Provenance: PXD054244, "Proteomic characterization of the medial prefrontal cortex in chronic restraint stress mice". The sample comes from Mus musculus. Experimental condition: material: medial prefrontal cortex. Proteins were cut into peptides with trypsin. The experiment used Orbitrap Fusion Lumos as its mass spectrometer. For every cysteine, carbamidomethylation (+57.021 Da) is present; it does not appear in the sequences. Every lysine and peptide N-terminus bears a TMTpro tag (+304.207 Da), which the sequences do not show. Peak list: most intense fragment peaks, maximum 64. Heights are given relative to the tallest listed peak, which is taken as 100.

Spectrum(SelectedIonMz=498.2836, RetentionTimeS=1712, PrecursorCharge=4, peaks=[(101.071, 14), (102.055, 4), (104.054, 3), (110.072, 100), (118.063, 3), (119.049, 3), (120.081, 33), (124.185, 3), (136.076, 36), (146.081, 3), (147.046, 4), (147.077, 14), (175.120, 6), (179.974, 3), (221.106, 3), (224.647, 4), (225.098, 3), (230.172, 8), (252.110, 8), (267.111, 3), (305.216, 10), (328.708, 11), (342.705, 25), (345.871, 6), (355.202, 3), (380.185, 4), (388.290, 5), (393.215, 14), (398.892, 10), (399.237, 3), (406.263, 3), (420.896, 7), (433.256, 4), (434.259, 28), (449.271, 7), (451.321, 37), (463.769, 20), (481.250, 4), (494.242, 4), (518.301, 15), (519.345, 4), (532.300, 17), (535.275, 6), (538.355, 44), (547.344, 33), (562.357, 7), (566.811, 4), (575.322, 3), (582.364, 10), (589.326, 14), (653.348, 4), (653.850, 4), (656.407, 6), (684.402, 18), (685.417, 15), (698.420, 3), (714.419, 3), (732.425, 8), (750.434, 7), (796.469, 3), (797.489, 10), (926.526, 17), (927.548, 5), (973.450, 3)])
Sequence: ELHLEHNQFSK (99%)
Chemical formula: C77[13C]14H142N20[15N]4O25 | Calculated monoisotopic mass: 1989.0929 Da | Error: +6.2 ppm | Intensity explained: 67% | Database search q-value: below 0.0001 | Neutral mass: 1989.105 Da
Assignments:
110.072 immonium H
538.355 y2
451.321 y1
120.081 immonium F
547.344 b2
434.259 b1
342.705 b3 2+
463.769 b5 2+
684.402 b3
926.526 b5
532.300 b6 2+
685.417 y3
589.326 b7 2+
393.215 b7 3+
101.071 immonium Q
797.489 b4
305.216 cleaved tag
252.110 internal-HN
656.407 a3
102.055 immonium E
653.850 b8 2+ isotope
653.348 b8 2+
519.345 a2
267.111 internal-EH
355.202 b6 3+
406.263 a1